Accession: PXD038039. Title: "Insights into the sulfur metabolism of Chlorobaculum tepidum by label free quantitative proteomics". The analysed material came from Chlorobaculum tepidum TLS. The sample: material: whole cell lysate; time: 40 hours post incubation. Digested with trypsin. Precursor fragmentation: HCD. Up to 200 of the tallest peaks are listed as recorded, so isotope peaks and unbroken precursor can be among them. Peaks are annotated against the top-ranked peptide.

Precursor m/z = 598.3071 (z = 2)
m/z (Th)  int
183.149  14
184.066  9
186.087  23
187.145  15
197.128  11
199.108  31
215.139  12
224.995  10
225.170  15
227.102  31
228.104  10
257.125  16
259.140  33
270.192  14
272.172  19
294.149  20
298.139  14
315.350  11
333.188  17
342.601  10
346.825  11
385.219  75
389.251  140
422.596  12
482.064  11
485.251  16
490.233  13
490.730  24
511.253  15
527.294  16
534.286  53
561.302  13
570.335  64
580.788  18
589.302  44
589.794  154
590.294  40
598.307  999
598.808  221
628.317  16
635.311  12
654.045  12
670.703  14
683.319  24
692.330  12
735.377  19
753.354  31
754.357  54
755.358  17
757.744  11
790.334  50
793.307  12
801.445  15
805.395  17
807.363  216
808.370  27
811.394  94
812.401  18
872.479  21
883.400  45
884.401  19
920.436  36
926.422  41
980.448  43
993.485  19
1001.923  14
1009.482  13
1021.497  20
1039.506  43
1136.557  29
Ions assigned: y3 +ITR at 389.251 | y5 +GD at 561.302 | y7 +SY at 811.394 | y8 +D at 926.422 | y9 +I at 1039.506 | b2 +RI at 270.192 | b3 +D at 385.219 | b5 +SY at 635.311 | b6 +G at 692.330 | b7 +D at 807.363 | b8 +I at 920.436 | b9 +T at 1021.497 | b9++ at 511.253 | y2-NH3 at 259.140 | b7-NH3 at 790.334 | precursor-H2O++ at 589.302 | precursor-NH3++ at 589.794 | precursor++ at 598.307 | int IT-CO at 187.145 | int IT-H2O at 197.128 | int IT at 215.139 | precursor-NH3++ 13C at 590.294 | precursor++ 13C at 598.808 | b7 13C at 808.370 | y7 13C at 812.401
Matches:
* RIDSYGDITR (confident, 99%)
Precursor error: +0.3 ppm; Explained intensity: 71%; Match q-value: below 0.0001; From protein: Carbon-nitrogen hydrolase family protein (CT1510, Q8KCB4); Residues: 277-286; Taxon: Chlorobaculum tepidum